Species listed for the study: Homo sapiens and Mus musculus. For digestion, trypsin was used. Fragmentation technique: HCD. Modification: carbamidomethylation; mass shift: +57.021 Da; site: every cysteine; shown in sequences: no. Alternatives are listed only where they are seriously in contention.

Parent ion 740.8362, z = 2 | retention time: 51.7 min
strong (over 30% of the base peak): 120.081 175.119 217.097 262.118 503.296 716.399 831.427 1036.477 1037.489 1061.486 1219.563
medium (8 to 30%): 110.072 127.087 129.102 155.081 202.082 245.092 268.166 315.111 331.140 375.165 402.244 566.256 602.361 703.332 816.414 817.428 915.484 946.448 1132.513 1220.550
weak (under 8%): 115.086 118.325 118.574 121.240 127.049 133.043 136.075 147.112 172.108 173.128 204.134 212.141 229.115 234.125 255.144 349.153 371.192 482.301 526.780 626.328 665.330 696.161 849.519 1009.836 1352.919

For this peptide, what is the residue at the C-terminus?
Arginine (R).

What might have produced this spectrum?
* FNSAN[+0.9840]DDNVTQVR - 99%

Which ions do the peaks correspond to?
175.12 y1, 402.24 y3, 503.30 y4, 602.36 y5, 716.40 y6, 831.43 y7, 946.45 y8, 1061.49 y9, 1132.51 y10, 1219.56 y11, 262.12 b2, 349.15 b3, 245.09 b2-NH3, 331.14 b3-H2O, 234.13 a2, 202.08 NS internal, 120.08 imm(F)

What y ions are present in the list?
y1, y3, y4, y5, y6, y7, y8, y9, y10 and y11.

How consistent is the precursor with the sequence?
We calculate m/z 740.8368, so the error is -0.8 ppm.

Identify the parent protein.
Catalase (CAT, P00432, Bos taurus), residues 432 to 444.

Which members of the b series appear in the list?
b2 and b3.